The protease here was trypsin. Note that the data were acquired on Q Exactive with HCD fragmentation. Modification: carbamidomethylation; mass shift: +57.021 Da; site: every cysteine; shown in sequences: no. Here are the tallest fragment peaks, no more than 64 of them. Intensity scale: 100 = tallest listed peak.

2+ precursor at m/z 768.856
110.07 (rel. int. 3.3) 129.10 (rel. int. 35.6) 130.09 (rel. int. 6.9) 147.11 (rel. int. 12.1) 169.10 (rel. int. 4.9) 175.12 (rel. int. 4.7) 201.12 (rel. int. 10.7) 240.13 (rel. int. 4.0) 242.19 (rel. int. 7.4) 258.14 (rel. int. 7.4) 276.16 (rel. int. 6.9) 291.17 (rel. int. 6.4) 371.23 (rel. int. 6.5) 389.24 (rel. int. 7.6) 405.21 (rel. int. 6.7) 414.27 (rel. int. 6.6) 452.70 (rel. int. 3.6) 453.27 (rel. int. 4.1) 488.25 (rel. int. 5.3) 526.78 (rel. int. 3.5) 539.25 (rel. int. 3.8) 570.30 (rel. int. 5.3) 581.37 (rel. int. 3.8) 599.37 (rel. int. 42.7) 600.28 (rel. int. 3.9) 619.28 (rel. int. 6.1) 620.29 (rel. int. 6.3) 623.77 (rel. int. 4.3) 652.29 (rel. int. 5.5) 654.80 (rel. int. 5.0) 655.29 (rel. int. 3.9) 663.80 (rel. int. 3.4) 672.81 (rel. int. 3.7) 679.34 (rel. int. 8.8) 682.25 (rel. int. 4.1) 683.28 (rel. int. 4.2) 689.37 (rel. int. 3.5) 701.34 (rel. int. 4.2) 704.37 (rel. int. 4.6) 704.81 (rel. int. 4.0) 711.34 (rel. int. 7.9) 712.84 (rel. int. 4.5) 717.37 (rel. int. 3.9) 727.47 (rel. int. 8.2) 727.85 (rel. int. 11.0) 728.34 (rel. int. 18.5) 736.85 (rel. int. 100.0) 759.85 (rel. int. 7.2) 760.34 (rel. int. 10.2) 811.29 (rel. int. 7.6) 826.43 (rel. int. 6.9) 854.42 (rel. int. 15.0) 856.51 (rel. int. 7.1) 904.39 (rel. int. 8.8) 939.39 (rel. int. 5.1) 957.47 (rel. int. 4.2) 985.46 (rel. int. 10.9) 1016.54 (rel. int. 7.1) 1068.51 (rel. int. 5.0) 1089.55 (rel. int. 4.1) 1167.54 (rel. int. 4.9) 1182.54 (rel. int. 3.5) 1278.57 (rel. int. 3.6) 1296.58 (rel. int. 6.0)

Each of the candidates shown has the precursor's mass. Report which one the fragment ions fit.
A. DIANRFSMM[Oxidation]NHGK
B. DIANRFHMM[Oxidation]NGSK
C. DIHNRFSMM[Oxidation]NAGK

DIANRFHMM[Oxidation]NGSK (B). Matched fragment ions of the b and y series: 6 for A, 13 for B and 3 for C.

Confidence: probable
Other candidates: DIANRFHM[Oxidation]MNGSK (unlikely)
Marked peaks (top candidate): 736.85 precursor-CH4SO^2+ | 129.10 y(1)-H2O | 854.42 b(7) | 147.11 y(1) | 985.46 b(8) | 201.12 a(2) | 760.34 precursor-NH3^2+ | 679.34 y(12)-CH4SO^2+ | 711.34 y(12)^2+ | 759.85 precursor-H2O^2+ | 130.09 y(1)-NH3 | 826.43 a(7) | 405.21 y(4) | 291.17 y(3) | 619.28 y(10)^2+ | 652.29 b(11)^2+ | 570.30 b(5) | 488.25 y(5)-CH4SO | 654.80 y(11)^2+ | 1068.51 b(9)-CH4SO | 623.77 b(10)^2+ | 683.28 y(6) | 957.47 a(8) | 717.37 b(6) | 1182.54 b(10)-CH4SO | 689.37 a(6) | 110.07 immonium H